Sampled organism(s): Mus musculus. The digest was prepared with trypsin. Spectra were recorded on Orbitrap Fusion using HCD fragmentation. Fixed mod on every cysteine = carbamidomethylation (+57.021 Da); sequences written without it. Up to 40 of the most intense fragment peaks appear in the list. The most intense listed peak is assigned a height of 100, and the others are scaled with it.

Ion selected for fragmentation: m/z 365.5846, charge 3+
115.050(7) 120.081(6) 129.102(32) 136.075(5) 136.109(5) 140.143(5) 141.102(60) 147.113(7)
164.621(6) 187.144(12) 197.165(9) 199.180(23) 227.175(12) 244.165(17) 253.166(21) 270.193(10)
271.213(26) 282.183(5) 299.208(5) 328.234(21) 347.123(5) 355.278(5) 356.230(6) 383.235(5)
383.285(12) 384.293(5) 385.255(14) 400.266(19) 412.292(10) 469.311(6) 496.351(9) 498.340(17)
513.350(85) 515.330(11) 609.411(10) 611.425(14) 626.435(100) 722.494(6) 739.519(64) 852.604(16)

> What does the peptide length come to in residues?
Its length is 8 residues.

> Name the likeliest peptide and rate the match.
K(gg)ILLIRPK - high

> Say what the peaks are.
129.102 = y(1)-H2O, 147.113 = y(1), 199.180 = int(IL-CO), 227.175 = int(IL), 244.165 = y(2), 270.193 = int(IR), 328.234 = a(2), 356.230 = b(2), 400.266 = y(3), 469.311 = b(3), 513.350 = y(4), 609.411 = y(5)-NH3, 626.435 = y(5), 722.494 = y(6)-NH3, 739.519 = y(6), 852.604 = y(7)